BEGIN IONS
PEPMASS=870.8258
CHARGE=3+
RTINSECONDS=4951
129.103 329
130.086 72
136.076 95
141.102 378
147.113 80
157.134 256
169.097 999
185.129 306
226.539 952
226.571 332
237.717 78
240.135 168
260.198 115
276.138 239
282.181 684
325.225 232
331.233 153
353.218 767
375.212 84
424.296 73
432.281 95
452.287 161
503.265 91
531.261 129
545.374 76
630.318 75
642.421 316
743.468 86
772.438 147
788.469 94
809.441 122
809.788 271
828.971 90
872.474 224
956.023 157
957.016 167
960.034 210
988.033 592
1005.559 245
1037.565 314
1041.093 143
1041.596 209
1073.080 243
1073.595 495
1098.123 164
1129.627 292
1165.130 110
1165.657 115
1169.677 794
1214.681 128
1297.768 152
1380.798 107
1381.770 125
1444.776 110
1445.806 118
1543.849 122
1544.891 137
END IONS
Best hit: IAPALAVGC(cam)TIVM(ox)KPSELTPLTALK [near certain]
Mods: carbamidomethylation on C9 and oxidation on M13 | Molecular formula: C117H204N28O34S2 | Theoretical neutral mass: 2609.4536 Da | Precursor mass error: +0.7 ppm | Intensity explained: 64% | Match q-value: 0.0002 | Source protein: Aldehyde dehydrogenase domain-containing protein (FOMPIDRAFT_1168103, S8DXK2)
Fragment ions: 169.097 [int AP]; 1169.677 [y11]; 353.218 [b4]; 282.181 [b3]; 988.033 [y18(2+)]; 141.102 [int AP-CO]; 129.103 [y1-H2O]; 642.421 [y6]; 1037.565 [y19(2+)]; 185.129 [b2]; 1129.627 [y21(2+)]; 157.134 [a2]; 1073.080 [y20(2+)]; 276.138 [int M(ox)K]; 325.225 [a4]; 1041.596 [y20-CH4SO(2+)+i]; 240.135 [int APA]; 452.287 [int PALAV]; 331.233 [y3]; 1297.768 [y12]; 772.438 [y14(2+)]; 1041.093 [y20-CH4SO(2+)]; 1543.849 [y14]; 260.198 [y2]; 1165.130 [y22(2+)]; 432.281 [y4]; 828.971 [y15(2+)]; 743.468 [y7]; 147.113 [y1]; 545.374 [y5]; 130.086 [y1-NH3]

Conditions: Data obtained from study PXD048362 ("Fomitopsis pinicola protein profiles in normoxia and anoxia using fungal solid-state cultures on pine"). The sample is from Fomitopsis pinicola. Proteolytic enzyme: trypsin. Acquired on Orbitrap Exploris 480.